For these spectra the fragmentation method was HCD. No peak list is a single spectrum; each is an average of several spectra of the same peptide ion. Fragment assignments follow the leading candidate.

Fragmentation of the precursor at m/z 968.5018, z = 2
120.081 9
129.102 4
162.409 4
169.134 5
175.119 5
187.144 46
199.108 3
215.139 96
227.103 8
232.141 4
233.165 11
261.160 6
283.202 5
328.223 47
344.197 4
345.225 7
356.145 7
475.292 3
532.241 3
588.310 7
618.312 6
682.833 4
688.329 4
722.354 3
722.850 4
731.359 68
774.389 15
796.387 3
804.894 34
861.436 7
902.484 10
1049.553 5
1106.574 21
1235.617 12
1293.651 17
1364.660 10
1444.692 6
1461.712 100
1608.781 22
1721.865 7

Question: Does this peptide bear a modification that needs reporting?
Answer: None to report.

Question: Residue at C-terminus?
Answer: Arginine, symbol R.

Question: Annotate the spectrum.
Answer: y1+ at 175.12, y2+ at 232.14, y3+ at 345.23, y5+ at 588.31, y6+ at 774.39, y7+ at 902.48, y8+ at 1049.55, y9+ at 1106.57, y10+ at 1235.62, y10++ at 618.31, y11+ at 1364.66, y11++ at 682.83, y12+ at 1461.71, y12++ at 731.36, y13+ at 1608.78, y13++ at 804.89, y14+ at 1721.87, y14++ at 861.44, b2+ at 215.14, b3+ at 328.22, b4+ at 475.29, b13++ at 796.39, y12-H2O++ at 722.35, a2+ at 187.14, int PE-CO at 199.11, int PE at 227.10, int IF-CO at 233.17, int IF at 261.16, int PEE at 356.15, int PEEGFK at 688.33, immonium F at 120.08, y12-H2O++ iso1 at 722.85

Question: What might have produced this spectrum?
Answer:
#1 TIIFPEEGFKWNELGR	0.99

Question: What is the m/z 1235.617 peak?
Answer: The peak at m/z 1235.617 is assigned to y10+, which represents the last 10 residues (EGFKWNELGR), charge 1+.

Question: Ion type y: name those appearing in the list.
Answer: y1, y2, y3, y5, y6, y7, y8, y9, y10, y11, y12, y13 and y14.

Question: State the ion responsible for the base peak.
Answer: It is y12+ at m/z 1461.712: the last 12 residues (PEEGFKWNELGR), charge 1+.

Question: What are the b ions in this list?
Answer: b2, b3, b4 and b13.